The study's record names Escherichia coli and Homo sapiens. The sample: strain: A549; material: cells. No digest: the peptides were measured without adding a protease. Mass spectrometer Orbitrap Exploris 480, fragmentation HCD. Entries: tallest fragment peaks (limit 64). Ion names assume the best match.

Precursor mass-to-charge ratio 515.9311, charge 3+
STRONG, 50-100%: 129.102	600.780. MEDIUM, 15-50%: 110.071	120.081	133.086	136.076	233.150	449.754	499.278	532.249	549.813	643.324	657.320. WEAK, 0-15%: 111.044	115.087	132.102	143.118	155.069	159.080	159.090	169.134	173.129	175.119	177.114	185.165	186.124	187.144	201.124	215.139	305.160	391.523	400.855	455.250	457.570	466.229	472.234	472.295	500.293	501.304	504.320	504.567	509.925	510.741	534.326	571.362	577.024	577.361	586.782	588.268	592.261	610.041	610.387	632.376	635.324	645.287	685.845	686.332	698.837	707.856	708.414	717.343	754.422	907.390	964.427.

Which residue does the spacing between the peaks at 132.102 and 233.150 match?
The observed gap, 101.048, agrees with the residue mass of threonine (T), 101.048.

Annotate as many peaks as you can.
132.102 = y1+ | 233.150 = y2+ | 754.422 = y6+ | 588.268 = b6+ | 907.390 = b9+ | 532.249 = b10++ | 600.780 = b11++ | 657.320 = b12++ | 215.139 = y2-H2O+ | 592.261 = b11-NH3++ | 698.837 = b13-H2O++ | 509.925 = precursor-H2O+++ | 110.071 = imm H | 120.081 = imm F

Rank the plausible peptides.
[+42.0106]-SRGSSAGFDRHITI
Confidence: 0.99

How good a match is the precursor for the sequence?
m/z (calc) = 515.9305; error = +1.2 ppm.

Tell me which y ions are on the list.
y1, y2 and y6.

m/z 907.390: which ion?
The signal at m/z 907.390 corresponds to b9+, namely the first 9 residues (SRGSSAGFD), charge 1+.

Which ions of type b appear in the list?
b6, b9, b10, b11 and b12.